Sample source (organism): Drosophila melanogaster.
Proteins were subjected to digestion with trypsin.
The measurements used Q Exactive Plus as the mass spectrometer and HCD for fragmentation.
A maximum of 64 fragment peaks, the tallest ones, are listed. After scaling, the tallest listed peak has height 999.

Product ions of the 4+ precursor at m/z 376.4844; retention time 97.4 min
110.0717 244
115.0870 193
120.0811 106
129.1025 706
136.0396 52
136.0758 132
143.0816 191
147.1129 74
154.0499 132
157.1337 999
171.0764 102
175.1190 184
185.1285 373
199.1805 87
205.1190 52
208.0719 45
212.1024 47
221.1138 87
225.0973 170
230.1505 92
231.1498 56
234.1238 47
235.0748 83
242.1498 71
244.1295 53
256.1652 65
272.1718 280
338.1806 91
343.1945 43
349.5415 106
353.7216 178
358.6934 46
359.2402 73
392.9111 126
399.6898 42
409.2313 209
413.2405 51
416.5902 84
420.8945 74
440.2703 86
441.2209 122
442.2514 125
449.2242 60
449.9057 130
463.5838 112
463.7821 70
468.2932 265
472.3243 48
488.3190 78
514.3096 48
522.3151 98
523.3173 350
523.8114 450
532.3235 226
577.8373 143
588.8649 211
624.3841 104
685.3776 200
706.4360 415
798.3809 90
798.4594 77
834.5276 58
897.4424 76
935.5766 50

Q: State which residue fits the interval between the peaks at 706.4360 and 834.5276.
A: The match is lysine (K): gap 128.0916, residue mass 128.0950.

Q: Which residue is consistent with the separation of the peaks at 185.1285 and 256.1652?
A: A difference of 71.0367 is observed; it matches alanine (A), residue mass 71.0371.

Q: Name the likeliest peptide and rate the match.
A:
1. ALAAIQTKPHLAIR (confidence 99%)

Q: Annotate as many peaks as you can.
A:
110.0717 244 imm. H
115.0870 193 internal AA-CO
120.0811 106 ?
129.1025 706 ?
136.0396 52 ?
136.0758 132 ?
143.0816 191 internal AA
147.1129 74 ?
154.0499 132 ?
157.1337 999 a2
171.0764 102 ?
175.1190 184 y1
185.1285 373 b2
199.1805 87 ?
205.1190 52 ?
208.0719 45 ?
212.1024 47 ?
221.1138 87 ?
225.0973 170 ?
230.1505 92 internal TK
231.1498 56 ?
234.1238 47 ?
235.0748 83 ?
242.1498 71 internal IQ
244.1295 53 ?
256.1652 65 b3
272.1718 280 ?
338.1806 91 ?
343.1945 43 ?
349.5415 106 ?
353.7216 178 y6^2+
358.6934 46 ?
359.2402 73 y3
392.9111 126 y10^3+
399.6898 42 ?
409.2313 209 ?
413.2405 51 ?
416.5902 84 y11^3+
420.8945 74 ?
440.2703 86 y12^3+
441.2209 122 ?
442.2514 125 ?
449.2242 60 ?
449.9057 130 ?
463.5838 112 ?
463.7821 70 ?
468.2932 265 y8^2+
472.3243 48 y4
488.3190 78 ?
514.3096 48 ?
522.3151 98 ?
523.3173 350 y9-H2O^2+
523.8114 450 y9-NH3^2+
532.3235 226 y9^2+
577.8373 143 ?
588.8649 211 y10^2+
624.3841 104 y11^2+
685.3776 200 ?
706.4360 415 y6
798.3809 90 ?
798.4594 77 ?
834.5276 58 y7
897.4424 76 ?
935.5766 50 y8

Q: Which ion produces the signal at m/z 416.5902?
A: The peak at m/z 416.5902 is y11^3+: the last 11 residues (AIQTKPHLAIR), charge 3+.

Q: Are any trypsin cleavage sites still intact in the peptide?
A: No.

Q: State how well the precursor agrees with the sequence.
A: Theory gives m/z 376.4846; the error is then -0.5 ppm.